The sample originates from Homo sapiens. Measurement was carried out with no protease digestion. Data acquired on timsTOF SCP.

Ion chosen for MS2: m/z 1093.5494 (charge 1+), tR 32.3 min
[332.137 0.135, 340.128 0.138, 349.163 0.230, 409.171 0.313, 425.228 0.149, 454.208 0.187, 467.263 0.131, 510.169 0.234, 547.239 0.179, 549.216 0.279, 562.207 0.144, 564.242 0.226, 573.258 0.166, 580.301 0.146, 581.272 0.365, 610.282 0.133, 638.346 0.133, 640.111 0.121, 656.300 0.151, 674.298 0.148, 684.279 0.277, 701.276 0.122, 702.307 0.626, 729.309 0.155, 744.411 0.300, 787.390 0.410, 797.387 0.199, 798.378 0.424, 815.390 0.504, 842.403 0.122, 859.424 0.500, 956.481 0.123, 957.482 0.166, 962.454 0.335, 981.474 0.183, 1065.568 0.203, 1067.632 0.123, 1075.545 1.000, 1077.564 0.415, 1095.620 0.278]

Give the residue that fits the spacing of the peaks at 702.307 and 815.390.
The spacing of 113.083 matches leucine or isoleucine (L/I), whose residue mass is 113.084.

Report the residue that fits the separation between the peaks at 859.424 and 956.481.
The step is 97.057; proline (P) has residue mass 97.053 and matches it.

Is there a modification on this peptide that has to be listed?
No, none.

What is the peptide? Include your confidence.
  HPDSHQLFI: 99%

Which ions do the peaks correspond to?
{"int DSH": 340.128, "a(6)": 674.298, "b(6)-H2O": 684.279, "b(6)": 702.307, "y(6)": 744.411, "a(7)": 787.390, "b(7)-H2O": 797.387, "b(7)-NH3": 798.378, "b(7)": 815.390, "y(7)-NH3": 842.403, "y(7)": 859.424, "y(8)": 956.481, "b(8)": 962.454, "parent-H2O": 1075.545}

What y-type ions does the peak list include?
y6, y7 and y8.

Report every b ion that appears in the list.
b6, b7 and b8.

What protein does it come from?
Ras GTPase-activating protein-binding protein 1 (G3BP1, Q13283), residues 336 to 344.